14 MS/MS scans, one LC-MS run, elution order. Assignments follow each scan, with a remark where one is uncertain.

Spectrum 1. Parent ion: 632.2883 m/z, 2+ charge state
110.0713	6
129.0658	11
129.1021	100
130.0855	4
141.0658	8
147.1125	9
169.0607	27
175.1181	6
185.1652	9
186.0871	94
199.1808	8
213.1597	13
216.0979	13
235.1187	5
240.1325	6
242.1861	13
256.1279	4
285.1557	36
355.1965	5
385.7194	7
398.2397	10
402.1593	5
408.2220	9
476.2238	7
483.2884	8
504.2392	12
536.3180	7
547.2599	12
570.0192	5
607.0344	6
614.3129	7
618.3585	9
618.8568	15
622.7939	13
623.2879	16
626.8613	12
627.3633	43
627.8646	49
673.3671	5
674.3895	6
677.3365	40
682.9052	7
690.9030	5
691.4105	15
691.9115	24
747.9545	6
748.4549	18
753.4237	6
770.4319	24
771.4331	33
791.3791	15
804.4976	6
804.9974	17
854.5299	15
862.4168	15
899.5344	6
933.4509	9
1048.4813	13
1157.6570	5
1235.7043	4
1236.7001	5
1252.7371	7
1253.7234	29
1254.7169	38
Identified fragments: y(1) = 175.1181, b(2) = 216.0979, b(4) = 402.1593, precursor-H2O 2+ = 623.2879, y(6) = 677.3365, y(7) = 791.3791, y(8) = 862.4168, y(9) = 933.4509, y(10) = 1048.4813
Suggested sequence: NTDAANPGANYR (90%)
Probably mixed in: GQVIIKPGTVKPHKNFK [z=3] - y(1) = 147.1125, b(2) = 186.0871, b(3) = 285.1557, b(4) = 398.2397, y(3) = 408.2220, y(4) = 536.3180, y(6) = 770.4319

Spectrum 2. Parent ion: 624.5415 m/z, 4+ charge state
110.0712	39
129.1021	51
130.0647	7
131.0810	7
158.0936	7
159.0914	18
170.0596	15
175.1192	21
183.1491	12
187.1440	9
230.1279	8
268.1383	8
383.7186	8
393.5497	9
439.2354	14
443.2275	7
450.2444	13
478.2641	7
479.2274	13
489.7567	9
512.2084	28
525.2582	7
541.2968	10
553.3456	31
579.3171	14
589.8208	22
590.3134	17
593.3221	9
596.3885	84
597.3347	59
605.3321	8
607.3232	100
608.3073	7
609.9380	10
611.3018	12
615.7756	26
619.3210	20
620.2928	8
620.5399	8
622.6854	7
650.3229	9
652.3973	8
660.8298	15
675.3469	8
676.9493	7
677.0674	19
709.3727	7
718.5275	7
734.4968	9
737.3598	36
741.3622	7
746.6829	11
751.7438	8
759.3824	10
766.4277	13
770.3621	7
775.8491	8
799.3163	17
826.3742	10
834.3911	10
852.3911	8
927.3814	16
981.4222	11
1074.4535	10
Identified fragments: y(1)-H2O = 129.1021, y(2) 2+ = 131.0810, immonium W = 159.0914, a(2) = 230.1279, y(9) 2+ = 525.2582, y(5) = 590.3134, precursor-NH3 4+ = 620.2928, precursor-NH3 4+ iso1 = 620.5399, y(20) 3+ = 746.6829, y(21) 3+ = 770.3621, y(14) 2+ = 775.8491, y(15) 2+ = 826.3742
Suggested sequence: WATIEDKTSGQNDSKEDTVENK (90%)

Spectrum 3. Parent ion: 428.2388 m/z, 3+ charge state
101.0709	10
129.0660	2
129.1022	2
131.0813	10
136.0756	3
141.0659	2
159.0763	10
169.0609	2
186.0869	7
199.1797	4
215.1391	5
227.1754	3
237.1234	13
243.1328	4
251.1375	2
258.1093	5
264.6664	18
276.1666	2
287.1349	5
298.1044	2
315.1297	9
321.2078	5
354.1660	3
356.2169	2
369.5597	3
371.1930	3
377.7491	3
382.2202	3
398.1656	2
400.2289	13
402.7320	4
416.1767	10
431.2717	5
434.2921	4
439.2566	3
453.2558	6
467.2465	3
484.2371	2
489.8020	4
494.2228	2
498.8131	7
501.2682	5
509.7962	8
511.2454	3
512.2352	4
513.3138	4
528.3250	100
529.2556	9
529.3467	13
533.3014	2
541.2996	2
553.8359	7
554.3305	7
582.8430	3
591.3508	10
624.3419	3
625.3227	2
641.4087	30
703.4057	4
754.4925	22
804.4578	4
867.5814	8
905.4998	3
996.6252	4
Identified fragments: immonium Y = 136.0756, a(2) = 237.1234, y(2) = 276.1666, y(7) 2+ = 402.7320, y(8) 2+ = 453.2558, y(9) 2+ = 509.7962, y(4) = 533.3014, y(6) = 703.4057, y(7) = 804.4578, y(8) = 905.4998
Suggested sequence: TYLTTGIKETR (90%)
Probably mixed in: TGQEIILPQRK [z=3] - b(2) = 159.0763, b(3) = 287.1349, b(4) = 416.1767, y(3) = 431.2717, y(4) = 528.3250, y(5) = 641.4087, y(6) = 754.4925, y(7) = 867.5814

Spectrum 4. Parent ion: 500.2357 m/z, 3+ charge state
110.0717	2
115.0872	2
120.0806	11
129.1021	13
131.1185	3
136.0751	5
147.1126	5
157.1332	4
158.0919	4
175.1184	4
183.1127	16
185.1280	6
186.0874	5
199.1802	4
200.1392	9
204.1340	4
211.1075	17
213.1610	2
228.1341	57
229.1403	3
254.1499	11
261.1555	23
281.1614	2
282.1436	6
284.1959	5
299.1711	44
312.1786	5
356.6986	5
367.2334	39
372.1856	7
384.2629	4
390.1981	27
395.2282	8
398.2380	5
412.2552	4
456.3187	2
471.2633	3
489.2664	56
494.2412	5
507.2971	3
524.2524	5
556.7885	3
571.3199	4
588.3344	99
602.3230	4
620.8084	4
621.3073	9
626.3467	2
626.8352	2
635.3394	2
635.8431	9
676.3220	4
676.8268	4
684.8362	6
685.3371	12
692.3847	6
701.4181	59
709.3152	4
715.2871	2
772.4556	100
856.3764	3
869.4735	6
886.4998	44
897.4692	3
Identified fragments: immonium H = 110.0717, immonium F = 120.0806, y(1)-NH3 = 158.0919, y(1) = 175.1184, y(2) = 312.1786, precursor-H2O 3+ = 494.2412, y(4) = 524.2524, b(6) = 715.2871
Suggested sequence: MMEHSVIFPDHR (90%)

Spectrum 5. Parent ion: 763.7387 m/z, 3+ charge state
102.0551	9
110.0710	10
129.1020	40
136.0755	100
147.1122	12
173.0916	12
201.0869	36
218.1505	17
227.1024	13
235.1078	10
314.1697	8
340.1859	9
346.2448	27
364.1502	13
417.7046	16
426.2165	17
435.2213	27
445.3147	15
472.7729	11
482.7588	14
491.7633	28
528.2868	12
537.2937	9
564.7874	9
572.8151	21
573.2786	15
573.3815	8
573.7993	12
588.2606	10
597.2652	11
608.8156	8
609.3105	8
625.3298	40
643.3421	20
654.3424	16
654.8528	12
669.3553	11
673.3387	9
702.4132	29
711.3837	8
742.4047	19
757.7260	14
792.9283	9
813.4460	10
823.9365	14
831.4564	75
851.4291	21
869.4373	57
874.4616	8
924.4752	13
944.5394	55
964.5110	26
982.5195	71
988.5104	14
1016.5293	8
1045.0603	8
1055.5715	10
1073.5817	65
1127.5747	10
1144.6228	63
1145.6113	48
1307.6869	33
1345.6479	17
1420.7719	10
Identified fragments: a(1) = 102.0551, y(1)-H2O = 129.1020, immonium Y = 136.0755, y(1) = 147.1122, a(2) = 173.0916, b(2) = 201.0869, y(2) = 218.1505, int. PE = 227.1024, int. YA = 235.1078, b(3) = 314.1697, int. PEL = 340.1859, y(3) = 346.2448, int. YAE = 364.1502, b(8)-H2O 2+ = 426.2165, b(8) 2+ = 435.2213, y(4) = 445.3147, y(8) 2+ = 472.7729, b(9)-H2O 2+ = 482.7588, b(9) 2+ = 491.7633, y(9)-H2O 2+ = 528.2868, y(9) 2+ = 537.2937, b(10)-NH3 2+ = 564.7874, y(10) 2+ = 572.8151, b(11) 2+ = 608.8156, b(6)-H2O = 625.3298, b(6) = 643.3421, y(11) 2+ = 654.3424, b(12) 2+ = 673.3387, y(6) = 702.4132, precursor-H2O 3+ = 757.7260, y(7)-H2O = 813.4460, y(14) 2+ = 823.9365, y(7) = 831.4564, b(8)-H2O = 851.4291, b(8) = 869.4373, y(16) 2+ = 924.4752, y(8) = 944.5394, b(9)-H2O = 964.5110, b(9) = 982.5195, y(17) 2+ = 988.5104, y(18) 2+ = 1045.0603, y(9)-H2O = 1055.5715, y(9) = 1073.5817, b(10)-H2O = 1127.5747, y(10) = 1144.6228, y(11) = 1307.6869, b(12) = 1345.6479, y(12) = 1420.7719
Suggested sequence: EALKSNPELYAEIEEQVKAK (99%)

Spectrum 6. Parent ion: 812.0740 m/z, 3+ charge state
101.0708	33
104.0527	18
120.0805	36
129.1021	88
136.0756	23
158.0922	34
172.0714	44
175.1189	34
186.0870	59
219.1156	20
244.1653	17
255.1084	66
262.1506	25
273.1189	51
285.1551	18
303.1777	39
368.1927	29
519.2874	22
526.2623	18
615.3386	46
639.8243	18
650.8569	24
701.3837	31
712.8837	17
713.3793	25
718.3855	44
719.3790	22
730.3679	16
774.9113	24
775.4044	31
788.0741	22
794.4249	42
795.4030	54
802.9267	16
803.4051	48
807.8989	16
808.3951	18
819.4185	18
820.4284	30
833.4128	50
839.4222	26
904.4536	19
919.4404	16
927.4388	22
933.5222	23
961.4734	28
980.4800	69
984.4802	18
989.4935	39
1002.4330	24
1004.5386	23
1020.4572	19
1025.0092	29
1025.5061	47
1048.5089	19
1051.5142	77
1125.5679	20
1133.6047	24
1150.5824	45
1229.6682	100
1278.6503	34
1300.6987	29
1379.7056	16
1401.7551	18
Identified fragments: immonium F = 120.0805, a(2) = 158.0922, y(1) = 175.1189, b(2) = 186.0870, b(3)-H2O = 255.1084, b(3) = 273.1189, b(4)-H2O = 368.1927, y(11) 2+ = 615.3386, y(12) 2+ = 650.8569, y(13) 2+ = 701.3837, y(14) 2+ = 774.9113, y(15) 2+ = 839.4222, y(18)-H2O 2+ = 980.4800, y(18) 2+ = 989.4935, y(19) 2+ = 1025.0092, y(19) 2+ iso1 = 1025.5061, y(11) = 1229.6682, y(12) = 1300.6987, y(13) = 1401.7551
Suggested sequence: NASLAGNEEFTAPCSNIKVEIAR (90%)
Probably mixed in: GNTFAQIKTEDKDGYNAIQVAFDAQKESR [z=4] - b(2) = 172.0714, y(2) = 262.1506, y(4) = 519.2874, y(6) = 718.3855, y(7) = 833.4128, y(9) = 1051.5142, y(10) = 1150.5824, y(11) = 1278.6503

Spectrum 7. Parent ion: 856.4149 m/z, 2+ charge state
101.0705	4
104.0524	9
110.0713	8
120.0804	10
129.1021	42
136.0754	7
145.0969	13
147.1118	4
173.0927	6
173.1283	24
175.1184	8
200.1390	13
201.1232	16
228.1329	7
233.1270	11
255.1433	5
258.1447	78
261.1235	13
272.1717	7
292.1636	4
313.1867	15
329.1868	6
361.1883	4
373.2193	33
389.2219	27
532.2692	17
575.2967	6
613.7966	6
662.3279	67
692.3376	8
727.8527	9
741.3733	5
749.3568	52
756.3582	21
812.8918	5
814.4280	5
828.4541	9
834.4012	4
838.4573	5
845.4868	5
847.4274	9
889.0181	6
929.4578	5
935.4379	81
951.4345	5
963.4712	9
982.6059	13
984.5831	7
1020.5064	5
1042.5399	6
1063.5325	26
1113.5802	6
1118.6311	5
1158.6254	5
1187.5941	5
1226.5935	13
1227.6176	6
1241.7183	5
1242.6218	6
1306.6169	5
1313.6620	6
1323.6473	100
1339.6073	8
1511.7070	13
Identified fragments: immonium M = 104.0524, immonium F = 120.0804, immonium Y = 136.0754, a(2) = 173.1283, y(1) = 175.1184, b(2) = 201.1232, int. PY-CO = 233.1270, y(2)-NH3 = 255.1433, b(3) = 258.1447, int. PY = 261.1235, y(2) = 272.1717, int. YK = 292.1636, y(3) = 373.2193, y(9) 2+ = 532.2692, int. PYKW = 575.2967, y(10) 2+ = 613.7966, y(11) 2+ = 662.3279, y(6) = 692.3376, y(12) 2+ = 727.8527, y(7) = 749.3568, y(13) 2+ = 756.3582, y(8) = 935.4379, b(8) = 963.4712, y(9) = 1063.5325, y(10) = 1226.5935, y(11)-NH3 = 1306.6169, y(11) = 1323.6473, b(12) = 1339.6073, y(13) = 1511.7070
Suggested sequence: SIGMPYKWGGFDTPR (99%)
Probably mixed in: TVAQAEALDHFLNQR [z=2] - y(6) = 814.4280, y(7) = 929.4578, y(8) = 1042.5399, y(9) = 1113.5802, y(10) = 1242.6218, y(11) = 1313.6620

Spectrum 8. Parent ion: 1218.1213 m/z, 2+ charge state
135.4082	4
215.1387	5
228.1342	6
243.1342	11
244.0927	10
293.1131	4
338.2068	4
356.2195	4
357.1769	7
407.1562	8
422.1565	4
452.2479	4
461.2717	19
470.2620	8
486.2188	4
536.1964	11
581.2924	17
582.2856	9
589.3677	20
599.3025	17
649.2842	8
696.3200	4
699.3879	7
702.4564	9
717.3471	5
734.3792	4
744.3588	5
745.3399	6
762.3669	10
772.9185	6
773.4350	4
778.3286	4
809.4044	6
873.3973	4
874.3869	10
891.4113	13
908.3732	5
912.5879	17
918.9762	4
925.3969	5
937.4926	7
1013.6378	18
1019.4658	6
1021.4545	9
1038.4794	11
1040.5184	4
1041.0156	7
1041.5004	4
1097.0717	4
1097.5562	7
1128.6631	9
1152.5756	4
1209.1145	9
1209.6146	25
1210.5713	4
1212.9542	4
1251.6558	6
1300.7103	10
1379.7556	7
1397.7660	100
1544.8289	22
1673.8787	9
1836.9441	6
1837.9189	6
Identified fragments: a(2) = 215.1387, int. LN = 228.1342, b(2) = 243.1342, int. NE = 244.0927, int. EY = 293.1131, b(3)-H2O = 338.2068, b(3) = 356.2195, int. LNE = 357.1769, int. NEY = 407.1562, int. EYE = 422.1565, b(4)-H2O = 452.2479, y(5) = 461.2717, b(4) = 470.2620, int. NEYE = 536.1964, b(5)-H2O = 581.2924, y(6) = 589.3677, b(5) = 599.3025, y(14) 2+ = 699.3879, y(7) = 702.4564, b(6)-H2O = 744.3588, b(6)-NH3 = 745.3399, b(6) = 762.3669, y(15) 2+ = 772.9185, b(7)-H2O = 873.3973, b(7)-NH3 = 874.3869, b(7) = 891.4113, y(9) = 912.5879, y(17) 2+ = 918.9762, y(10) = 1013.6378, b(8)-NH3 = 1021.4545, b(8) = 1038.4794, y(19) 2+ = 1040.5184, y(19) 2+ iso1 = 1041.0156, y(11) = 1128.6631, precursor-H2O 2+ = 1209.1145, precursor-NH3 2+ = 1209.6146, y(13) = 1300.7103, y(14)-H2O = 1379.7556, y(14) = 1397.7660, y(15) = 1544.8289, y(16) = 1673.8787, y(17) = 1836.9441
Suggested sequence: ELLNEYEFPGDDTPIIKGSAVK (99%)

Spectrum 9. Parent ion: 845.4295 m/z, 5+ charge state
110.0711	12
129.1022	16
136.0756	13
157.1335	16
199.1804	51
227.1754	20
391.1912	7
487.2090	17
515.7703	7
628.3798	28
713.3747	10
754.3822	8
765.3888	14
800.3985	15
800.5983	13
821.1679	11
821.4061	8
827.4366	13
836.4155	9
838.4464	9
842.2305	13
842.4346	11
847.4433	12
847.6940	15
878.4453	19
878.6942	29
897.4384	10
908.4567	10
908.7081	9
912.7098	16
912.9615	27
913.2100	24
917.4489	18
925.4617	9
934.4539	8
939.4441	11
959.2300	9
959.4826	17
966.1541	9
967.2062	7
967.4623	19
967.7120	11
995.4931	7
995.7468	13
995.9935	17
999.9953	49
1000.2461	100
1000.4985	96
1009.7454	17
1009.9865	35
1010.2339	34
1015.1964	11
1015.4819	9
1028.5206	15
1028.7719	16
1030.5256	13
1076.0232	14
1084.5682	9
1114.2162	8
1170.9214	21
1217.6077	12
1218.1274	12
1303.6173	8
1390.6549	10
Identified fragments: immonium H = 110.0711, y(1)-H2O = 129.1022, immonium Y = 136.0756, a(2) = 199.1804, b(2) = 227.1754, y(5) = 628.3798, b(5) = 713.3747, y(15) 2+ = 897.4384, b(7) = 925.4617, b(16)-NH3 2+ = 1028.5206, y(18) 2+ = 1076.0232, y(9) = 1084.5682, y(29) 3+ = 1170.9214
Suggested sequence: LIYWHPDQKFELFNLKEDISEEHNLAEQQPERVK (60%)

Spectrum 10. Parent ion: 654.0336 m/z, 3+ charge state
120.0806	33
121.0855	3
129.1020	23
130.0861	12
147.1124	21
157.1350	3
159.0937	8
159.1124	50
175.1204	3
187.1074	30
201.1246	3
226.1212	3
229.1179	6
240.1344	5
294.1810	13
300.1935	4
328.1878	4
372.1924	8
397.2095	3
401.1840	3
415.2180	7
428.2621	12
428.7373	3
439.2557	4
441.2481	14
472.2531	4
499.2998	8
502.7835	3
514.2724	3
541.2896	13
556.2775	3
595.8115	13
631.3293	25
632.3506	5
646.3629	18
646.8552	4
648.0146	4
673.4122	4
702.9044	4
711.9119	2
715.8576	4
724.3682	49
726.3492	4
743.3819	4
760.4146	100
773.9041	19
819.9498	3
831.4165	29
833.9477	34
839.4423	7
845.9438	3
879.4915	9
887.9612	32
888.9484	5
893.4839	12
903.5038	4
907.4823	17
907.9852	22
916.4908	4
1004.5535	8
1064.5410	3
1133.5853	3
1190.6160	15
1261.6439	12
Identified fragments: immonium F = 120.0806, immonium F iso1 = 121.0855, y(1)-H2O = 129.1020, y(1)-NH3 = 130.0861, y(1) = 147.1124, int. DL-CO = 201.1246, int. DL = 229.1179, y(2) = 294.1810, b(6) 2+ = 372.1924, b(7) 2+ = 428.7373, int. PILD = 439.2557, y(3) = 441.2481, b(4) = 472.2531, b(9) 2+ = 541.2896, y(4) = 556.2775, b(11) 2+ = 646.3629, precursor-H2O 3+ = 648.0146, b(12) 2+ = 702.9044, b(6)-NH3 = 726.3492, b(6) = 743.3819, b(13) 2+ = 760.4146, b(14) 2+ = 833.9477, b(7)-NH3 = 839.4423, y(14) 2+ = 845.9438, y(7) = 879.4915, b(15) 2+ = 907.4823, b(15) 2+ iso1 = 907.9852, b(9)-NH3 = 1064.5410
Suggested sequence: LRSDRDLPQPILDFFK (90%)
Probably mixed in: SVLDVWAGETEKFAPGVR [z=3] - y(1) = 175.1204, b(2) = 187.1074, b(3) = 300.1935, b(4) = 415.2180, y(4) = 428.2621, y(5) = 499.2998, y(8) = 903.5038, y(9) = 1004.5535, y(11) = 1190.6160

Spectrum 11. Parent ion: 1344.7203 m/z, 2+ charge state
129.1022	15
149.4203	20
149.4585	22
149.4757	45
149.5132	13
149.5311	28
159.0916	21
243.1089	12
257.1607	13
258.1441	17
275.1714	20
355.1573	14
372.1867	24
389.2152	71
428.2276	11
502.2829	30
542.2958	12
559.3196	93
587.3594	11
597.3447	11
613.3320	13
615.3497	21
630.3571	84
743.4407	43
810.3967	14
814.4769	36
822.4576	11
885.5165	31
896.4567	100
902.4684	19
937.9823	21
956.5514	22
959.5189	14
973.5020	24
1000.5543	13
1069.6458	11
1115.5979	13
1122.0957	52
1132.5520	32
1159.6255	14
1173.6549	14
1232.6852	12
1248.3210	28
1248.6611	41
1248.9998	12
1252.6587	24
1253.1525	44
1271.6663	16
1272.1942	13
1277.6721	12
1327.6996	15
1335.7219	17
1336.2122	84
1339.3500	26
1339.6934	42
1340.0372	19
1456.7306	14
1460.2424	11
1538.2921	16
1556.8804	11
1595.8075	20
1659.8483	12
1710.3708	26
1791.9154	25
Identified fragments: y(1)-H2O = 129.1022, immonium W = 159.0916, int. NQ = 243.1089, y(2)-H2O = 257.1607, y(2)-NH3 = 258.1441, y(2) = 275.1714, y(3)-NH3 = 372.1867, y(3) = 389.2152, b(4) = 428.2276, y(5)-NH3 = 542.2958, y(5) = 559.3196, y(6)-NH3 = 613.3320, y(6) = 630.3571, y(7) = 743.4407, b(15) 2+ = 810.3967, y(8) = 814.4769, y(9) = 885.5165, b(17) 2+ = 902.4684, b(18) 2+ = 937.9823, y(10) = 956.5514, b(19) 2+ = 973.5020, y(20) 2+ = 1000.5543, y(11) = 1069.6458, y(22)-H2O 2+ = 1122.0957, b(10) = 1132.5520, y(23) 2+ = 1159.6255, y(12) = 1232.6852, y(24) 2+ = 1252.6587, y(24) 2+ iso1 = 1253.1525, b(25) 2+ = 1271.6663, precursor-H2O 2+ = 1335.7219, precursor-NH3 2+ = 1336.2122, b(14) = 1456.7306, y(16) = 1556.8804
Suggested sequence: AIWGFNGTERPGAVYLAAALAGLNQK (99%)

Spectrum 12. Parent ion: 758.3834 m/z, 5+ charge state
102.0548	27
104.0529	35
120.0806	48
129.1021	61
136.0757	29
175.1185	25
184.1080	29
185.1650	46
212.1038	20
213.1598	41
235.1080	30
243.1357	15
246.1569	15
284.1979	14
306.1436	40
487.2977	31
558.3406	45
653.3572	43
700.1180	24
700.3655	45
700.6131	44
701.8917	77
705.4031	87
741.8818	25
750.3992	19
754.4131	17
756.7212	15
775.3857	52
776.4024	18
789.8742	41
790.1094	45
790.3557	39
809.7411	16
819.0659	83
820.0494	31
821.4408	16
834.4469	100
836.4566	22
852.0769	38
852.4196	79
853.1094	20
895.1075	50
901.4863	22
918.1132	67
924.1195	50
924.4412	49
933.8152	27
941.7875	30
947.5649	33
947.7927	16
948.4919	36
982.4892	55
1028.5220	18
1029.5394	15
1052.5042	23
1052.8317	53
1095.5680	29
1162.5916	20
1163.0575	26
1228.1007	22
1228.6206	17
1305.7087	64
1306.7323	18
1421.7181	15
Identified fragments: immonium E = 102.0548, immonium M = 104.0529, immonium F = 120.0806, y(1) = 175.1185, y(2) = 246.1569, y(4) = 487.2977, y(5) = 558.3406, y(6) = 705.4031, b(22) 3+ = 775.3857, b(23) 3+ = 819.0659, y(7) = 834.4469, b(24) 3+ = 852.0769, b(25) 3+ = 895.1075, b(26) 3+ = 924.1195, b(27) 3+ = 947.7927, y(18) 2+ = 982.4892, b(22) 2+ = 1162.5916, b(23) 2+ = 1228.1007
Suggested sequence: IGSNHGSLSDRILNRFGDTPEGMVESAIEFAQIAR (90%)

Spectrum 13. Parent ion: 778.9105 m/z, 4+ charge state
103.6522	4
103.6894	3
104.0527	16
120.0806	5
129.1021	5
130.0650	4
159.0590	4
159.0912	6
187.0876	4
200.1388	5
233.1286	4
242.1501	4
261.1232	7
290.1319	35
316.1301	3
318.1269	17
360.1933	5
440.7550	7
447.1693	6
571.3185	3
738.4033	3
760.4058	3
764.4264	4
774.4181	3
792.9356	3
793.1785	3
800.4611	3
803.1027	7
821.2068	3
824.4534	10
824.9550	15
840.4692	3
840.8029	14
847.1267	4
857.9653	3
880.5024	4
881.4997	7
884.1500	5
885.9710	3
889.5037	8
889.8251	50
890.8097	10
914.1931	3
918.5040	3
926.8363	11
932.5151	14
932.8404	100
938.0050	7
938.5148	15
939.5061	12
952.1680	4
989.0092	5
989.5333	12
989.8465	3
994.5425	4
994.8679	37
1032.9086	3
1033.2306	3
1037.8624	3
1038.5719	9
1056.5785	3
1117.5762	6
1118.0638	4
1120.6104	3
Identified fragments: immonium M = 104.0527, immonium F = 120.0806, y(1)-H2O = 129.1021, immonium W = 159.0912, a(2) = 290.1319, b(2) = 318.1269, y(7) 2+ = 440.7550, b(3) = 447.1693, y(12) 2+ = 738.4033, y(19) 3+ = 764.4264, precursor-H2O 4+ = 774.4181, y(14) 2+ = 824.4534, y(14) 2+ iso1 = 824.9550, y(21) 3+ = 840.4692, y(7) = 880.5024, y(22) 3+ = 889.5037, y(23) 3+ = 932.5151, y(16) 2+ = 938.0050, y(17) 2+ = 994.5425
Suggested sequence: MWEFLDRFINITAPNIRDFRGLPYK (90%)

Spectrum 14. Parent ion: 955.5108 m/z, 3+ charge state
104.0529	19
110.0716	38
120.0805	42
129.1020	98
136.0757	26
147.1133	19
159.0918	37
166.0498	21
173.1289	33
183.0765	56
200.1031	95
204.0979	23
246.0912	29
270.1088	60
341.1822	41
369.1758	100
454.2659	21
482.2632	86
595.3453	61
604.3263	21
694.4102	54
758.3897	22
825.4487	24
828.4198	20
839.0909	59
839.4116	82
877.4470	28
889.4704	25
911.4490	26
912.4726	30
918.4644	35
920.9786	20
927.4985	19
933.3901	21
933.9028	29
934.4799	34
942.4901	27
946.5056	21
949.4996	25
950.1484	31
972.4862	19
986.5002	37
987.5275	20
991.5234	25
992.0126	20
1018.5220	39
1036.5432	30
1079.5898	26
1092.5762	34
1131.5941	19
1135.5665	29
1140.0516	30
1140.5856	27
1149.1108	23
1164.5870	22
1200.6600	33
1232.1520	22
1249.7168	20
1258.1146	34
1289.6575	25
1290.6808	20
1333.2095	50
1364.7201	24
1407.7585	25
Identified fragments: immonium M = 104.0529, immonium H = 110.0716, immonium F = 120.0805, b(2)-NH3 = 183.0765, b(2) = 200.1031, y(2) = 204.0979, int. PGD = 270.1088, int. PGDV = 369.1758, int. PGDVI = 482.2632, int. PGDVIL = 595.3453, y(18)-NH3 2+ = 912.4726, y(18) 2+ = 920.9786, precursor-H2O 3+ = 949.4996, y(19) 2+ = 986.5002, y(21) 2+ = 1092.5762, y(22) 2+ = 1149.1108, y(12) = 1249.7168, y(26) 2+ = 1333.2095
Suggested sequence: AQPGDVILVMSNGGFEGIHAKLLEALNA (90%)

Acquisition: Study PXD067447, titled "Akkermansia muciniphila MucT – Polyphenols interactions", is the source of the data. The material is from Akkermansia muciniphila ATCC BAA-835. Recorded for this sample: strain: MucT (ATCC BAA-835); material: cells; medium: basal medium; treatment: vehicle control; time: 21 h. The protein sample was treated with trypsin for digestion. The peptide ions were fragmented by HCD; the mass spectrometer was Orbitrap Exploris 480.